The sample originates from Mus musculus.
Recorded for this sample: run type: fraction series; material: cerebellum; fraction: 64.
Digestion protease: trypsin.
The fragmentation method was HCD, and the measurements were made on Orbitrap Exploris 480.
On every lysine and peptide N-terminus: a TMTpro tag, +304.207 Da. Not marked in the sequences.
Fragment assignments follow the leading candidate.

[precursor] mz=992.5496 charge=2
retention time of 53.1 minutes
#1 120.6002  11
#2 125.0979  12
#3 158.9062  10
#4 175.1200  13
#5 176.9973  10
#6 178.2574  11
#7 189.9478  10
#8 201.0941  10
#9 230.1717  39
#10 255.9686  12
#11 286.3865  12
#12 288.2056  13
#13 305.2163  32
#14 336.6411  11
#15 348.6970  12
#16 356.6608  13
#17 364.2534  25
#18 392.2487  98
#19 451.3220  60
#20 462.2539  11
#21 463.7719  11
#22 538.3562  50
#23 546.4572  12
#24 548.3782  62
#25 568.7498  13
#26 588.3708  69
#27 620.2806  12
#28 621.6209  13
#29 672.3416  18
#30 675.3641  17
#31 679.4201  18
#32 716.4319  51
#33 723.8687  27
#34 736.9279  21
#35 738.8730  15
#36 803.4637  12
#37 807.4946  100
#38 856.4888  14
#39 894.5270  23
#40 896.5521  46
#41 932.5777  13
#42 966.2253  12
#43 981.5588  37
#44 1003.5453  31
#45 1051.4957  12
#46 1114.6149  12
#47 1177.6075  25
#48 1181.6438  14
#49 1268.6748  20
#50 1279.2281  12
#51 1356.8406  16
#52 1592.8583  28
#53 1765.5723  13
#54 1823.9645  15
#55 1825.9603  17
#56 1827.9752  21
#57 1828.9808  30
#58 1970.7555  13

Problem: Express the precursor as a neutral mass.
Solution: Subtract 1.00728 from the m/z and multiply the result by 2: 1983.085 Da.

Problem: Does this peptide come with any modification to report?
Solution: The answer is no.

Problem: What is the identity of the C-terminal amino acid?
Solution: Lysine (K)

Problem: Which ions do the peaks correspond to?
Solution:
y1 +K: 451.3220
y2 +S: 538.3562
y5 +PTA: 807.4946
y6 +S: 894.5270
y7 +S: 981.5588
y9 +AE: 1181.6438
y10 +S: 1268.6748
y13 +PVQ: 1592.8583
b1 +S: 392.2487
b3 +PV: 588.3708
b4 +Q: 716.4319
b5 +S: 803.4637
b7 +AE: 1003.5453
b9 +SS: 1177.6075
b6-H2O: 856.4888
a1: 364.2534
whole tag: 305.2163

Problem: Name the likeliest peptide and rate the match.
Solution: SPVQSAESSPTASK
P(correct): 99%
Not ruled out: none

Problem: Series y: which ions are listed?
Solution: y1, y2, y5, y6, y7, y9, y10 and y13.